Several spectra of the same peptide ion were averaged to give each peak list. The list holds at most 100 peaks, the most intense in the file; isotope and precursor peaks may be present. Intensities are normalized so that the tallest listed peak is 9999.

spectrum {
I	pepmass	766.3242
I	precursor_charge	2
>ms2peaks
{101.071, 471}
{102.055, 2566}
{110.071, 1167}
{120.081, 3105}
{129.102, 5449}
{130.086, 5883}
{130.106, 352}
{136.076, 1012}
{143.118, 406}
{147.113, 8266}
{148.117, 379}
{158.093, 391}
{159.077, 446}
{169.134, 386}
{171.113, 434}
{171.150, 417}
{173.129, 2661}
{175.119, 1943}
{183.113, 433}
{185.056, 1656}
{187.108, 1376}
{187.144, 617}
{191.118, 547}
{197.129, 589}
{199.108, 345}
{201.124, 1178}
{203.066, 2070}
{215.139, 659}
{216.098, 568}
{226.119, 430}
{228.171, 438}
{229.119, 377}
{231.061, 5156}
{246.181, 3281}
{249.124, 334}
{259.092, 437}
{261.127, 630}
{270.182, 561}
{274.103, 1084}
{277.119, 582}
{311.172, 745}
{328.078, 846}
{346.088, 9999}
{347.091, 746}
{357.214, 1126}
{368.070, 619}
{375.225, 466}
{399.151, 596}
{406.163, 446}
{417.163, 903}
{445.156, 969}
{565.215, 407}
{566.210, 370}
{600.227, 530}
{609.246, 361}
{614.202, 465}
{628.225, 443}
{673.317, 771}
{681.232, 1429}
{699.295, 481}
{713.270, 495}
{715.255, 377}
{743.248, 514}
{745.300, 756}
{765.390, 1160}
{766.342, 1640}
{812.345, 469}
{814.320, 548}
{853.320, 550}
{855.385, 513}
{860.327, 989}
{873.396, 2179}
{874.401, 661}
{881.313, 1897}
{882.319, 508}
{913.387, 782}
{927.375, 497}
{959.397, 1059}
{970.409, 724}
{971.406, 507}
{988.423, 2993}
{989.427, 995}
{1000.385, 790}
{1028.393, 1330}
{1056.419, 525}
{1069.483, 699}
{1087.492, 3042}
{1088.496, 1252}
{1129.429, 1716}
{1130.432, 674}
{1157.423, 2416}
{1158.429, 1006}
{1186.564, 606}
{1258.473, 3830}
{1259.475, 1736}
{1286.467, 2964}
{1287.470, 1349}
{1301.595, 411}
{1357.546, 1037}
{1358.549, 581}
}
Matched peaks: y1 = 147.113 | y2 = 246.181 | y3 = 375.225 | y7 = 873.396 | y8 = 988.423 | y9 = 1087.492 | y10 = 1186.564 | y11 = 1301.595 | b2 = 231.061 | b3 = 346.088 | b4 = 445.156 | b8 = 881.313 | b9 = 1028.393 | b10 = 1157.423 | b11 = 1286.467 | y1-H2O = 129.102 | y1-NH3 = 130.086 | y2-H2O = 228.171 | y3-H2O = 357.214 | y7-H2O = 855.385 | y8-H2O = 970.409 | y9-H2O = 1069.483 | b3-H2O = 328.078 | a2 = 203.066 | a4 = 417.163 | a8 = 853.320 | a9 = 1000.385 | a10 = 1129.429 | a11 = 1258.473 | int. EV-CO = 201.124 | int. EV = 229.119 | int. FE-CO = 249.124 | int. EE = 259.092 | int. FE = 277.119 | int. FEE = 406.163 | imm. E = 102.055 | imm. F = 120.081 | y1-H2O isotope = 130.106 | y1 isotope = 148.117 | b3 isotope = 347.091 | y7 isotope = 874.401 | b8 isotope = 882.319 | y8-H2O isotope = 971.406 | y8 isotope = 989.427 | y9 isotope = 1088.496 | a10 isotope = 1130.432 | b10 isotope = 1158.429 | a11 isotope = 1259.475 | b11 isotope = 1287.470
Rank 1: DDDVVDAEFEEVK and a sodium ion in place of a proton (+21.982 Da), position not fixed by the fragments, probability 99%

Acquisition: This one is from Escherichia coli. Which fragmentation method? HCD.